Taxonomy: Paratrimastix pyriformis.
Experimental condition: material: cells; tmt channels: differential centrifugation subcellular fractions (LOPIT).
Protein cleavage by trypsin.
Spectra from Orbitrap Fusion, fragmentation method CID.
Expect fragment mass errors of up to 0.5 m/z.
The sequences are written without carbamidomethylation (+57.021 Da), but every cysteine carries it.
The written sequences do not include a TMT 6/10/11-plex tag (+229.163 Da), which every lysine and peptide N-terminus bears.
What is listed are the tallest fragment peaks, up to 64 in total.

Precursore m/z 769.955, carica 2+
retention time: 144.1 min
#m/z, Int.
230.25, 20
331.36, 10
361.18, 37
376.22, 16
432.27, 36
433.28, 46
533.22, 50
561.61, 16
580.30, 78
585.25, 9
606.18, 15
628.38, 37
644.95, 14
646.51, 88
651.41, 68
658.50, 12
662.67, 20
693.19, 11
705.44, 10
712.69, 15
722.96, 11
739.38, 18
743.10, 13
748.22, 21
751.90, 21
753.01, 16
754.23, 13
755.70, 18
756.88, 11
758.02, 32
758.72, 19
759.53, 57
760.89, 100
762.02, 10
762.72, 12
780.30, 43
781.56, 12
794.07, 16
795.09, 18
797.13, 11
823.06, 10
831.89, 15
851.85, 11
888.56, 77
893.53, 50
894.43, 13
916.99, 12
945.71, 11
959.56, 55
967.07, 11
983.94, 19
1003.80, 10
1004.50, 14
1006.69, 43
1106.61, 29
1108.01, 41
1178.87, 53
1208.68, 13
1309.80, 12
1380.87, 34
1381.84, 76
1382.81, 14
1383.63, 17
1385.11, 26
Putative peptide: MATLLEAFGK, 99%
Intensity explained: 58%
Backbone bonds with an ion: 9 of 9
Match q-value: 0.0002
Organism: Paratrimastix pyriformis
Precursor neutral mass: 1537.895 Da
Order not shown by the fragments: none
Identified fragments: 361.18 -> b1, 376.22 -> y1, 432.27 -> b2, 433.28 -> y2, 533.22 -> b3, 580.30 -> y3, 628.38 -> b4-H2O, 646.51 -> b4, 651.41 -> y4, 759.53 -> b5, 760.89 -> precursor-H2O^2, 780.30 -> y5, 888.56 -> b6, 893.53 -> y6, 894.43 -> y6 iso1, 959.56 -> b7, 1006.69 -> y7, 1106.61 -> b8, 1108.01 -> y8, 1178.87 -> y9